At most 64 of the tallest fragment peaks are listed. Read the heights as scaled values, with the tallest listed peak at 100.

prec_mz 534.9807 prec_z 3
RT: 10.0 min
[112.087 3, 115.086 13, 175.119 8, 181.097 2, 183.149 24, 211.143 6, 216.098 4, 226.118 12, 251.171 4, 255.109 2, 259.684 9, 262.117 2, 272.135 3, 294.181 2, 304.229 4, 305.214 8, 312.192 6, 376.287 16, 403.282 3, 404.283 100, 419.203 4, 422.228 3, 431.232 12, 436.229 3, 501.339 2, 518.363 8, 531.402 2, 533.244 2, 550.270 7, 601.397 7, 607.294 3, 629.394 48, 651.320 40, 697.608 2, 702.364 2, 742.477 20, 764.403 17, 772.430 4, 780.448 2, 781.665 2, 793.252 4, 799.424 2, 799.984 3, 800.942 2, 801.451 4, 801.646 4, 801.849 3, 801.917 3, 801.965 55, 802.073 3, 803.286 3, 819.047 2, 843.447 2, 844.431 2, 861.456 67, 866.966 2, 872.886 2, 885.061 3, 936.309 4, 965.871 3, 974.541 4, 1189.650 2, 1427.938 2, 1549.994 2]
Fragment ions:
y1 +R 175.12
y3 +FN 436.23
y4 +N 550.27
y5 +T 651.32
y6 +I 764.40
y7 +P 861.46
y7++ 431.23
y8 +L 974.54
b1 +(tmtpro)-V 404.28
b2 +P 501.34
b3 +Q 629.39
b4 +L 742.48
y2-NH3 272.14
y3-NH3 419.20
y4-NH3 533.24
y7-H2O 843.45
y7-NH3 844.43
y7-H2O++ 422.23
a1 376.29
a3 601.40
prec++ 801.97
int(LP-CO) 183.15
int(LP) 211.14
int(TN) 216.10
int(PQ) 226.12
int(NF) 262.12
int(PIT-H2O) 294.18
int(PIT) 312.19
imm(R-NH3) 112.09
tag ion 305.21
Putative peptide: (tmtpro)-VPQLPITNFNR
Assignment confidence: confident, 99%
Runners-up: none found
Molecular formula: C67[13C]7H120N18[15N]2O19 | Intensity explained: 81% | Backbone bonds with an ion: 9 of 10 | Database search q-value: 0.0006 | Source protein: Filamin-C (FLNC, Q14315) | Species: Homo sapiens

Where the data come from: Source organism: Homo sapiens. Conditions of this sample: run type: fraction series; material: spinal cord tissue; extract: high-pH reversed-phase peptide fraction; fraction: 24. Digestion protease: trypsin. The instrument in this experiment was Orbitrap Astral; ions were fragmented by HCD.